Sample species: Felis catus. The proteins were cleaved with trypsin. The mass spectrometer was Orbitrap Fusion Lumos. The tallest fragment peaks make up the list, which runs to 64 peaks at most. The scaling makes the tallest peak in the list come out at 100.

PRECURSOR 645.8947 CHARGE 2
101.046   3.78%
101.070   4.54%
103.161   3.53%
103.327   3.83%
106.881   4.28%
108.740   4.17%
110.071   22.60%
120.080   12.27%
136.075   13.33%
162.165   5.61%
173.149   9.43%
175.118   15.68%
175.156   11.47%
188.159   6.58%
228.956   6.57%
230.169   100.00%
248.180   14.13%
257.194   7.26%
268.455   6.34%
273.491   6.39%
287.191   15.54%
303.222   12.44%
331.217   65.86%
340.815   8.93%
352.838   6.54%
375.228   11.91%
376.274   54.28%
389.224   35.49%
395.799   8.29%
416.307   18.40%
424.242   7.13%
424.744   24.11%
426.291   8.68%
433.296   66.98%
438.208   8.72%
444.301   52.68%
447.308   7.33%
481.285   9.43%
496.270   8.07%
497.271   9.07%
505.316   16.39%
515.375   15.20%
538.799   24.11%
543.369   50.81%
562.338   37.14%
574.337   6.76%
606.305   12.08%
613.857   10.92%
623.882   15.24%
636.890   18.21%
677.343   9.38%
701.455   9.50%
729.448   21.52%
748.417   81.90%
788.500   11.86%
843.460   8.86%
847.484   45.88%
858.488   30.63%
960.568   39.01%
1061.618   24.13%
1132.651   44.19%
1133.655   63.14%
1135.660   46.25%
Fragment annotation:
intact tag: 230.169
a1: 303.222
b1: 331.217
y1: 376.274
a2: 416.307
y5²⁺: 424.242
b2-H2O: 426.291
y2: 433.296
b2: 444.301
a3: 515.375
b3: 543.369
y3: 562.338
parent-H2O²⁺: 636.890
a4: 701.455
b4: 729.448
y4: 748.417
y5: 847.484
b5: 858.488
y6: 960.568
Proposed sequence: [+229.1629]-TIVWEGK[+229.1629]
How sure: almost certain, 99%
Runners-up: none in contention
Modified residues: a TMT 6/10/11-plex tag on the N-terminus and a TMT 6/10/11-plex tag on K7; Formula: C55[13C]8H101N11[15N]2O15; Calculated mass: 1289.7749 Da; Explained intensity: 55%; Bonds covered: 6 of 6; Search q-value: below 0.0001; From protein: GDP-mannose 4,6-dehydratase (GMDS, A0ABI7ZR90); Order not fixed by the main ion series: none